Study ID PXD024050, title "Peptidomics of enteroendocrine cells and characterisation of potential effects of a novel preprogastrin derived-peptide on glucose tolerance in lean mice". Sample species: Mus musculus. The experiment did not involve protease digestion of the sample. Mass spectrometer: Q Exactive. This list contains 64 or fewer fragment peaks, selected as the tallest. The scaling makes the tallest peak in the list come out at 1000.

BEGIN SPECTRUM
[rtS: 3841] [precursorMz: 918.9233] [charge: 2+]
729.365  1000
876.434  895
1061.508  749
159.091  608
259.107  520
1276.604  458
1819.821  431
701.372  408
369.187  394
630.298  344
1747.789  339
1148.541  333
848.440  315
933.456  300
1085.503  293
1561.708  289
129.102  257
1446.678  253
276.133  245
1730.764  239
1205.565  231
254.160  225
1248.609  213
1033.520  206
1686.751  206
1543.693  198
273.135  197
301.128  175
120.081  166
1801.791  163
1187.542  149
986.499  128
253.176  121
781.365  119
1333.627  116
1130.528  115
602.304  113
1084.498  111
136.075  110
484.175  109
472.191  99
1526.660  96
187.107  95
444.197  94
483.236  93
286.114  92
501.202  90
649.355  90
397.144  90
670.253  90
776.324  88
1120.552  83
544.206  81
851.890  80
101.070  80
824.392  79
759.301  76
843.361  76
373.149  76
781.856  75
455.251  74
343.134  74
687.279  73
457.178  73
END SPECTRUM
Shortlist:
1. RPDNFVFGQSGAGNNWA (99%)
Mods: none
Theoretical neutral mass: 1835.8339 Da
Mass error: -1.0 ppm
Precursor neutral mass: 1835.832 Da
Ions assigned:
276.133  y2
776.324  y8
254.160  b2
369.187  b3
630.298  b5
729.365  b6
876.434  b7
933.456  b8
1061.508  b9
1148.541  b10
1205.565  b11
1276.604  b12
1333.627  b13
1561.708  b15
781.365  b15²⁺
1747.789  b16
373.149  y3-NH3
759.301  y8-NH3
1130.528  b10-H2O
1543.693  b15-H2O
1730.764  b16-NH3
602.304  a5
701.372  a6
848.440  a7
1033.520  a9
1120.552  a10
1248.609  a12
273.135  internal-NW-CO
286.114  internal-GNN
301.128  internal-NW
472.191  internal-GNNW
101.070  immonium Q
120.081  immonium F
159.091  immonium W